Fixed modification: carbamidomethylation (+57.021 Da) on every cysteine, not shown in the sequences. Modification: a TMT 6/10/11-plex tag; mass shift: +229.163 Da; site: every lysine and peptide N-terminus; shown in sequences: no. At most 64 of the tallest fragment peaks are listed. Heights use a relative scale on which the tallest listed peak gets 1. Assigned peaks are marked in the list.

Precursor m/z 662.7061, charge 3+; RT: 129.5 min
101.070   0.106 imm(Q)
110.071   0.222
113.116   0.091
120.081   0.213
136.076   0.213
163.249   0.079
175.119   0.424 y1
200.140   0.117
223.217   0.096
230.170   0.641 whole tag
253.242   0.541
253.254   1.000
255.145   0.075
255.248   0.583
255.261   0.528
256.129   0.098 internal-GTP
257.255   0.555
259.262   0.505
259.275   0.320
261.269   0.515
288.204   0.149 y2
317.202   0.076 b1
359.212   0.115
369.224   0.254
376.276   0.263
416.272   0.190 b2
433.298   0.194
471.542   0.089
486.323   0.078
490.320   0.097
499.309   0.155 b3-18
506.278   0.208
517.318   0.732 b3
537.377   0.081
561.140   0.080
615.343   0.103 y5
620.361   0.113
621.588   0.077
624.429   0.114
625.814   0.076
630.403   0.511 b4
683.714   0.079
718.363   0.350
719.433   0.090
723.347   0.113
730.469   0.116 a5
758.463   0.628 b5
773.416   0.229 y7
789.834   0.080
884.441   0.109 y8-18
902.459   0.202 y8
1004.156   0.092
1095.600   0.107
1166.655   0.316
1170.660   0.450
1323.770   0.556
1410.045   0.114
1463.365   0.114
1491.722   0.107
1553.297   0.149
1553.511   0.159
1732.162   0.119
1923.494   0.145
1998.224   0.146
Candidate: SVTLQVNIEGTPTEIR
Assignment confidence: 99%
Mods: only the fixed ones
Chemical formula: C83[13C]4H149N22[15N]O29
Calculated mass: 1985.0996 Da
Intensity explained: 29%
Bonds covered: 10 of 15
Species: Mytilus galloprovincialis
Neutral mass: 1985.096 Da
Order taken from the database: V6-I8, G10-T11, P12-E14

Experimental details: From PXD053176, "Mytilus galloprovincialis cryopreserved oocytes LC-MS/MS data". The biological material was derived from Mytilus galloprovincialis. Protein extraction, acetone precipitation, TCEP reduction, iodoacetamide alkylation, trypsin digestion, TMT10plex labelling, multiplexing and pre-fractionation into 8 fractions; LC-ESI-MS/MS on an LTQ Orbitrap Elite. Digested with trypsin. The peptides were measured on LTQ Orbitrap Elite.